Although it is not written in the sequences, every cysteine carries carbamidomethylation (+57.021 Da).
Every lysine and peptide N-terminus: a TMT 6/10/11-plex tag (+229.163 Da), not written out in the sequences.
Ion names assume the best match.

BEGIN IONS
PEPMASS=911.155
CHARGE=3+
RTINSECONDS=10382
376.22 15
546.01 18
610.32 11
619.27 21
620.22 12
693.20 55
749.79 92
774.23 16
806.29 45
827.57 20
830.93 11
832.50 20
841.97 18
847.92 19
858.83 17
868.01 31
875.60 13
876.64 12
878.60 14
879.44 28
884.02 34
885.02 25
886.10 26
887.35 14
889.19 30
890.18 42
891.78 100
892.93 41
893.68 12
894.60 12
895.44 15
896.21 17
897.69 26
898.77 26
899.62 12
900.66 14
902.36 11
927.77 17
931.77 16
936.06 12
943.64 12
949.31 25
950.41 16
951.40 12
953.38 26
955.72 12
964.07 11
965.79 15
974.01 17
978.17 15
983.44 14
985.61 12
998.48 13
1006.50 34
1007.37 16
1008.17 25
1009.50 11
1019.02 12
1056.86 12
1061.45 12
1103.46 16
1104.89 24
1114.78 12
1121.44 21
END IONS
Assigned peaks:
m/z 376.22: y1
m/z 610.32: y3
m/z 949.31: y6
m/z 1006.50: y7
m/z 1121.44: y8
m/z 1009.50: y16²⁺
m/z 619.27: b10²⁺
m/z 693.20: b11²⁺
m/z 749.79: b12²⁺
m/z 806.29: b13²⁺
m/z 891.78: b15²⁺
m/z 1061.45: b18²⁺
m/z 1103.46: y8-H2O
m/z 950.41: y6 iso1
m/z 1007.37: y7 iso1
Top candidate: AVANETGAFFFLIN[Deamidated]GPEIM[Oxidation]SK
Assignment confidence: 60%

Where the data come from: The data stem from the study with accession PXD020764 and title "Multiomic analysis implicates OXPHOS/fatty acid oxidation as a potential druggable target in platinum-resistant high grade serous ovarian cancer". Sample: Homo sapiens. Recorded for this sample: material: cells; health: high grade serous ovarian cancer; extract: acetyl-lysine peptide enrichment (acetylome); multiplexed conditions: cell line pairs (platinum-sensitive and resistant), carboplatin 8 h, 24 h or vehicle, plus bridge channel. Peptides were produced with trypsin as the protease. Precursors were fragmented using CID; instrument: Orbitrap Fusion. Expect fragment mass errors of up to 0.5 m/z.